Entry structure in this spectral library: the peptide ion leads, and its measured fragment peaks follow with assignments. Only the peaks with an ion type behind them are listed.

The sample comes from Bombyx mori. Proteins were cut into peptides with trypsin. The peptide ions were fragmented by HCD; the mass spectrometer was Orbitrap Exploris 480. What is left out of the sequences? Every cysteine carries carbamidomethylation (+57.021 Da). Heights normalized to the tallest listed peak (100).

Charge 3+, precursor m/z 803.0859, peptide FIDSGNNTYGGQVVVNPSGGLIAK
1254.551, 26 b12;
1237.522, 14 b12-NH3;
1054.637, 32 y11;
1012.440, 17 b9;
955.567, 54 y10;
856.497, 57 y9;
849.383, 13 b8;
832.351, 8 b8-NH3;
748.328, 8 b7;
742.453, 100 y8;
645.402, 14 y7;
558.364, 12 y6;
525.310, 15 PSGGLI internal;
412.222, 21 PSGGL internal;
384.226, 8 GQVV internal;
376.189, 13 b3;
371.730, 18 y8++;
331.236, 12 y3;
261.160, 24 b2;
243.109, 17 GGQ internal;
233.166, 45 a2;
228.136, 17 GGL internal;
218.152, 15 y2;
201.124, 11 y2-NH3;
200.141, 30 y2-H2O
How sure: high, 99%

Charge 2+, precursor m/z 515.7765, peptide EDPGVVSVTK
786.479, 43 y8;
689.425, 80 y7;
632.403, 23 y6;
533.335, 57 y5;
440.253, 9 PGVVS internal;
434.264, 40 y4;
393.742, 100 y8++;
381.144, 16 b4-H2O;
353.221, 15 PGVV internal;
347.228, 10 y3;
324.120, 9 b3-H2O;
254.152, 33 PGV internal;
248.162, 47 y2;
245.078, 17 b2;
230.150, 8 y2-H2O;
227.068, 27 b2-H2O;
217.083, 25 a2;
213.089, 6 DP internal;
201.125, 7 VT internal;
187.109, 7 VS internal;
185.093, 11 DP-CO internal;
155.082, 51 PG internal;
147.114, 54 y1;
130.087, 38 y1-NH3;
129.103, 78 y1-H2O;
127.088, 13 PG-CO internal
How sure: high, 99%